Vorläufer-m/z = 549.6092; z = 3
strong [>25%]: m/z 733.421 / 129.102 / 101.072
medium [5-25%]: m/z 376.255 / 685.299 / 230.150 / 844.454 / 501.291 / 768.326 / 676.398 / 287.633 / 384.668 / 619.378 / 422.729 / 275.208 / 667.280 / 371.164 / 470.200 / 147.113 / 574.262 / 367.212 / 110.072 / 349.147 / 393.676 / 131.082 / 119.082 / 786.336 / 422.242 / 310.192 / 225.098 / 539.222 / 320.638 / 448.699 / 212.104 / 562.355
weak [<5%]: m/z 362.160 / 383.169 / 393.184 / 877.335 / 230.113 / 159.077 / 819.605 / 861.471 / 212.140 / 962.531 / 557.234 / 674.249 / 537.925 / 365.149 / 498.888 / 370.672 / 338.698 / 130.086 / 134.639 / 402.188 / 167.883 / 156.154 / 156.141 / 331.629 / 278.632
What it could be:
1. ASSHSSQTQGGGSVTKK | 0.99
Formula: C65H111N23O27 | Monoisotopic mass: 1645.8020 Da | Mass error: +2.3 ppm | Explained intensity: 78% | Backbone bonds with an ion: 13 of 16 | From protein: Prelamin-A/C (LMNA, P02545) | Species: Homo sapiens | Residues the ladder does not order: A1-S2, S3-H4, S13-V14
Peak labels: y8 = 733.42, y1-H2O = 129.10, Imm-Q = 101.07, y3 = 376.26, b7 = 685.30, internal TK = 230.15, y9-NH3 = 844.45, b8-H2O = 768.33, y7 = 676.40, b8-H2O++ = 384.67, y6 = 619.38, y9-NH3++ = 422.73, y2 = 275.21, b7-H2O = 667.28, b5 = 470.20, y1 = 147.11, y8++ = 367.21, Imm-H = 110.07, b8++ = 393.68, a2 = 131.08, b8 = 786.34, y9-H2O++ = 422.24, y6++ = 310.19, internal SH = 225.10, b6-H2O = 539.22, b9-H2O++ = 448.70, internal QT-H2O = 212.10, y5 = 562.36, b4 = 383.17, internal QT = 230.11, b2 = 159.08, y9 = 861.47, internal TK-H2O = 212.14, y10 = 962.53, b6 = 557.23, y7++ = 338.70, y1-NH3 = 130.09

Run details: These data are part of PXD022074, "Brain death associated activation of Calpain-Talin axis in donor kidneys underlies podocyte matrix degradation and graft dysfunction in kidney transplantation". Taxon: Homo sapiens. Digestion protease: trypsin. Spectra from Q Exactive HF.